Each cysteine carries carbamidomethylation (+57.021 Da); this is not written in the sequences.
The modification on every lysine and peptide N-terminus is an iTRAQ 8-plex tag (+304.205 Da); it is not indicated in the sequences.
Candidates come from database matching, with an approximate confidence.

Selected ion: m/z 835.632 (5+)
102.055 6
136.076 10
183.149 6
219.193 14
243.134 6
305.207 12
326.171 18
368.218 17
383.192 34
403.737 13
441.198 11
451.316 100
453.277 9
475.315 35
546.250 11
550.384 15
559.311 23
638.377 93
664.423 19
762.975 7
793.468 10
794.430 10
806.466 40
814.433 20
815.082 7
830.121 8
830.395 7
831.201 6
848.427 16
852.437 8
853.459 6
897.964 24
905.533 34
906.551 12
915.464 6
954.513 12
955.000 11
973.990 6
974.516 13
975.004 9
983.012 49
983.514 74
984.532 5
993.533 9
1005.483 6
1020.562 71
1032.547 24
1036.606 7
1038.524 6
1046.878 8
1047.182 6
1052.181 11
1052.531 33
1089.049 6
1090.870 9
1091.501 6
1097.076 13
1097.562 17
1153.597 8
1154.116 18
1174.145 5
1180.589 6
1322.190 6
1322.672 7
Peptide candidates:
1. GIYPAVDPLDSTSTM(ox)LQVGIVTEEHYATAENVK isolated at M+1: toss-up, 50%
2. GIYPAVDPLDSTSTM(ox)LQ(deam)VGIVTEEHYATAENVK: long shot, 35%
3. something unlisted: long shot, 15%
The extra dalton could be deamidation or an isotope peak.
From protein: ATP synthase subunit beta, chloroplastic (atpB, A0T0D2)
Position in protein: 344-376
Organism: Phaeodactylum tricornutum
Neutral mass: 4173.124 Da (M+1 peak)
Assignments for the leading candidate:
102.055 6 E immonium
136.076 10 Y immonium
183.149 6 ?
219.193 14 ?
243.134 6 ?
305.207 12 ?
326.171 18 DPL internal
368.218 17 ?
383.192 34 PAVD internal
403.737 13 ?
441.198 11 DPLD internal
451.316 100 y1+
453.277 9 ?
475.315 35 b2+
546.250 11 ?
550.384 15 y2+
559.311 23 ?
638.377 93 b3+
664.423 19 y3+
762.975 7 ?
793.468 10 y4+
794.430 10 ?
806.466 40 b5+
814.433 20 ?
815.082 7 ?
830.121 8 ?
830.395 7 ?
831.201 6 ?
848.427 16 y12++
852.437 8 ?
853.459 6 ?
897.964 24 y13++
905.533 34 b6+
906.551 12 ?
915.464 6 ?
954.513 12 y14++
955.000 11 ?
973.990 6 ?
974.516 13 ?
975.004 9 ?
983.012 49 y15++
983.514 74 y15++ 13C
984.532 5 ?
993.533 9 ?
1005.483 6 ?
1020.562 71 b7+
1032.547 24 y16++
1036.606 7 ?
1038.524 6 ?
1046.878 8 ?
1047.182 6 ?
1052.181 11 ?
1052.531 33 ?
1089.049 6 ?
1090.870 9 ?
1091.501 6 ?
1097.076 13 ?
1097.562 17 ?
1153.597 8 ?
1154.116 18 ?
1174.145 5 ?
1180.589 6 ?
1322.190 6 ?
1322.672 7 ?

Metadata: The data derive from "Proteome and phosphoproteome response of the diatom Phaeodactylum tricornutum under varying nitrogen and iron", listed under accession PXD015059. In terms of species, the sample is from Phaeodactylum tricornutum. Recorded for this sample: material: cells. Digestion enzyme: trypsin. MS used: LTQ Orbitrap Velos.